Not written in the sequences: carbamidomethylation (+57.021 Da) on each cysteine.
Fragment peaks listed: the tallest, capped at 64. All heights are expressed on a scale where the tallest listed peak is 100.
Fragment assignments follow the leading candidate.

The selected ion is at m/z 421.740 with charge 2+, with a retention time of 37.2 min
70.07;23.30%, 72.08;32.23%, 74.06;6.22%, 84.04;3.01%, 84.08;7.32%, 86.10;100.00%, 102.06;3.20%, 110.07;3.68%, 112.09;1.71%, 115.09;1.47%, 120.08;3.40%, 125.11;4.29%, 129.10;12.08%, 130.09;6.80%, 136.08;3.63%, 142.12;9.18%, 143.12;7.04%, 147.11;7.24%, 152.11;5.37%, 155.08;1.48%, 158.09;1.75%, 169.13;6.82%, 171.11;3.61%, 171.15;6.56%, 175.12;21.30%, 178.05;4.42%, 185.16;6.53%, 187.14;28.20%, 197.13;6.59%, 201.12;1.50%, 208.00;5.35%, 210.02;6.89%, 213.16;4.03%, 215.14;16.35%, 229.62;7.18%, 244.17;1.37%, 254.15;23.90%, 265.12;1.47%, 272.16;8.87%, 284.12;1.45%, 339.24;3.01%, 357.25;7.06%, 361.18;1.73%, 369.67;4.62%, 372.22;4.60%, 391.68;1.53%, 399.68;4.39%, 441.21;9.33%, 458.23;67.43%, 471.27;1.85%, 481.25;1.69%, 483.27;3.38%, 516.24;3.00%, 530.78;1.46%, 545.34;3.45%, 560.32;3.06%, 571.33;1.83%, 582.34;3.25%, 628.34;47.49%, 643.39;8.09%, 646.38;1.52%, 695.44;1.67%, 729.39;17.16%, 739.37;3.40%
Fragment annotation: 175.12 -> y1; 361.18 -> y3; 458.23 -> y4; 229.62 -> y4^2; 628.34 -> y6; 729.39 -> y7; 215.14 -> b2; 272.16 -> b3; 158.09 -> y1-NH3; 441.21 -> y4-NH3; 197.13 -> b2-H2O; 254.15 -> b3-H2O; 187.14 -> a2; 244.17 -> a3; 143.12 -> int GL-CO; 155.08 -> int PG; 171.11 -> int GL; 284.12 -> int PGE; 70.07 -> P immonium; 74.06 -> T immonium; 84.04 -> E-H2O immonium; 86.10 -> L/I immonium; 102.06 -> E immonium; 112.09 -> R-NH3 immonium
Sequence: LTGLPGER (99%)
Mods: none
Molecular formula: C36H63N11O12
Matched intensity: 67%
Backbone bonds with an ion: 6 of 7
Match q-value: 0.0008
Protein match: Alanine--tRNA ligase (alaS, A0A9R0NV71)
Protein positions: 142-149
Protein's organism: Amycolatopsis mediterranei

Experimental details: The sample was obtained from Amycolatopsis mediterranei S699. Conditions of this sample: material: cells. Proteins were cut into peptides with trypsin. Acquisition was done on Q Exactive.